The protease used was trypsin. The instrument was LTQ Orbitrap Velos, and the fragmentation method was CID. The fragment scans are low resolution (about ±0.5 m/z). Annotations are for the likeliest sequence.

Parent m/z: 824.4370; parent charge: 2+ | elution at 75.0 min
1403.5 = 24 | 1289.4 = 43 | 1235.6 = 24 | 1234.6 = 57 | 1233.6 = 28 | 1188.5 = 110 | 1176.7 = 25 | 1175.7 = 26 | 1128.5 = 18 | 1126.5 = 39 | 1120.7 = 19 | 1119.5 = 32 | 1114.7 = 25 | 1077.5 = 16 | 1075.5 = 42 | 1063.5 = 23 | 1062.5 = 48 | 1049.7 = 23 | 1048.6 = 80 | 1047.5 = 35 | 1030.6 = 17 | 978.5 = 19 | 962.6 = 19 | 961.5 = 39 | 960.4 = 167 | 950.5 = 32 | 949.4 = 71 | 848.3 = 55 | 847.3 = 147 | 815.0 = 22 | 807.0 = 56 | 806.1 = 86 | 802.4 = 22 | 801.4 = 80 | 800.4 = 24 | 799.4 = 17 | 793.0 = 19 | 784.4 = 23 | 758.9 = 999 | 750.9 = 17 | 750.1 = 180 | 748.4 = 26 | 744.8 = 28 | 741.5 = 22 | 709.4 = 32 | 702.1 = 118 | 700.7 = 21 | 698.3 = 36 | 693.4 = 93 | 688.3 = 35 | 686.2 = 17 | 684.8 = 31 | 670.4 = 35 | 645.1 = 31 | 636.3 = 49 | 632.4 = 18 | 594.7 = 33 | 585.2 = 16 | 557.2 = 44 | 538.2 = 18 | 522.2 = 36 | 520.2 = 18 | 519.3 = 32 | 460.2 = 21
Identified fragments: 460.2 y4; 688.3 y6; 801.4 y7; 1126.5 y10; 522.2 b5; 748.4 b7; 847.3 b8; 960.4 b9; 1075.5 b10; 1188.5 b11; 1289.4 b12; 1403.5 b13; 758.9 b14^2+; 670.4 y6-H2O; 784.4 y7-NH3; 693.4 b13-H2O^2+; 1047.5 a10; 802.4 y7 iso1; 848.3 b8 iso1; 961.5 b9 iso1
Possible sequences:
* HAAQNPEVLDITNLI (very strong)
Modified residues: none; Error: -2.0 ppm; Intensity explained: 57%; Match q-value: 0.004; Measured neutral mass: 1646.859 Da; Order not shown by the fragments: H1-N5, P6-E7